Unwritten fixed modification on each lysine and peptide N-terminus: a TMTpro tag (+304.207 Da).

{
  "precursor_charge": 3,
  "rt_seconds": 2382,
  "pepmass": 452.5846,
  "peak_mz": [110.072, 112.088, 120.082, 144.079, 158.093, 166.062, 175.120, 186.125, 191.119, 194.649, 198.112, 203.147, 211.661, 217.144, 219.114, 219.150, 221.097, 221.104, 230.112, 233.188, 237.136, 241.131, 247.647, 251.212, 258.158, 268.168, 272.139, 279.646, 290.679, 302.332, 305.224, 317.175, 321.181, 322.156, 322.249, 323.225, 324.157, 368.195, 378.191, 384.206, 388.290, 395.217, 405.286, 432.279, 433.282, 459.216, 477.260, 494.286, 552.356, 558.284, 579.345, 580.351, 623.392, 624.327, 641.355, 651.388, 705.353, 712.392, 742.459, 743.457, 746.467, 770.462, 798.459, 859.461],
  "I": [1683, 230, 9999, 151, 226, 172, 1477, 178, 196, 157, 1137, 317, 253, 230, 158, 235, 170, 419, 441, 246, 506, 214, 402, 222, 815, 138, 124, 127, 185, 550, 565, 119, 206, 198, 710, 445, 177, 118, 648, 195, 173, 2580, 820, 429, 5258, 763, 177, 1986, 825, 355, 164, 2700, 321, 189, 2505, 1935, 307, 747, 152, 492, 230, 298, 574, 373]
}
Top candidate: QFAFVHM(ox)R, very high
Formula: C56[13C]7H95N15[15N]2O14S; Calculated monoisotopic mass: 1354.7141 Da; Intensity explained: 69%; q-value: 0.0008; Measured neutral mass: 1354.732 Da; Order not fixed by the main ion series: Q1-F2
Fragment matches:
ion	m/z
y1	175.120
y2	322.156
y3	459.216
y3^2	230.112
y4	558.284
y4^2	279.646
y5	705.353
b2	580.351
b3	651.388
b4	798.459
y1-NH3	158.093
y2-CH4SO	258.158
y3-CH4SO	395.217
y3-CH4SO^2	198.112
y4-CH4SO	494.286
y4-CH4SO^2	247.647
y5-CH4SO	641.355
y6-CH4SO	712.392
y7-CH4SO	859.461
a2	552.356
a3	623.392
a4	770.462
int(FA-CO)	191.119
int(FA)	219.114
int(VH)	237.136
int(FVH)	384.206
immonium H	110.072
immonium R-NH3	112.088
immonium F	120.082

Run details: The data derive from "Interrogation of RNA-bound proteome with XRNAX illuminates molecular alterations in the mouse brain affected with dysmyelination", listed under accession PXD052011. Organism(s): Mus musculus. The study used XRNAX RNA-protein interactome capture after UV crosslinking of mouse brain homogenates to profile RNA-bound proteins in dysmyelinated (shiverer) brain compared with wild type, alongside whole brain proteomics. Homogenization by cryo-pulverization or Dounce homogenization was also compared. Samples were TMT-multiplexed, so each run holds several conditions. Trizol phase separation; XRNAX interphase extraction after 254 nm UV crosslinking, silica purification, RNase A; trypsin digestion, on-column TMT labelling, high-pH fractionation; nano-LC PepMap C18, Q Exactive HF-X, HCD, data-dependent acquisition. Recorded for this sample: material: whole brain. Protein digestion was performed with trypsin. Fragmentation by HCD; spectra measured on Q Exactive HF-X.